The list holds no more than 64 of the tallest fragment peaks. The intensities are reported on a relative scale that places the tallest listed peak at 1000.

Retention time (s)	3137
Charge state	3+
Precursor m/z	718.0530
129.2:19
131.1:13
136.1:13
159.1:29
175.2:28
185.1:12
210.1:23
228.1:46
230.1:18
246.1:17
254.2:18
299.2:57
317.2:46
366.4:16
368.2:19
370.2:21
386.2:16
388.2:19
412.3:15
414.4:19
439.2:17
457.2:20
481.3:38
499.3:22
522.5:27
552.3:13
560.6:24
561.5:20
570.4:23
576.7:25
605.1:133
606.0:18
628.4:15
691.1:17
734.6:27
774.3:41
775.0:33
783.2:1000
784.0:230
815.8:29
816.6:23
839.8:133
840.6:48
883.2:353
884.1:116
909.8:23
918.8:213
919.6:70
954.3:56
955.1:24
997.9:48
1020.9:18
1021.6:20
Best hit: ASSAASLPSGDLGALQGLPQRR (confidence 99%)
PTMs: none | Elemental formula: C90H154N30O31 | Monoisotopic mass: 2151.1396 Da | Error: -1.1 ppm | Cleavages seen: 9 of 21 | Protein match: Rho GTPase-activating protein 23 (Arhgap23, Q69ZH9) | Position in protein: 1452-1473 | Measured neutral mass: 2151.137 Da | Residues the ladder does not order: A1-S2, S9-D11, L12-R21
Fragment annotation: b2 (159.1) | y1 (175.2) | b3-H2O (228.1) | b4-H2O (299.2) | b4 (317.2) | b5-H2O (370.2) | b6-H2O (457.2) | y15 3+ (522.5) | b7-H2O (570.4) | y11 2+ (605.1) | y14 2+ (734.6) | y15 2+ (783.2) | y16 2+ (839.8) | y17 2+ (883.2) | y18 2+ (918.8) | y19 2+ (954.3) | y20 2+ (997.9) | y9-NH3 (1021.6)

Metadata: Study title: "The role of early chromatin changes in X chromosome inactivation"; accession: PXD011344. The sample analysed here came from Mus musculus. Conditions of this sample: strain: TX1072 female embryonic stem cell line or derived clone; material: embryonic stem cell nuclear extract; extract: anti-FLAG immunoprecipitation, on-bead digest. The proteins underwent trypsin digestion. These are HCD spectra acquired on Orbitrap Fusion. Fragment m/z values are accurate only to about 0.5.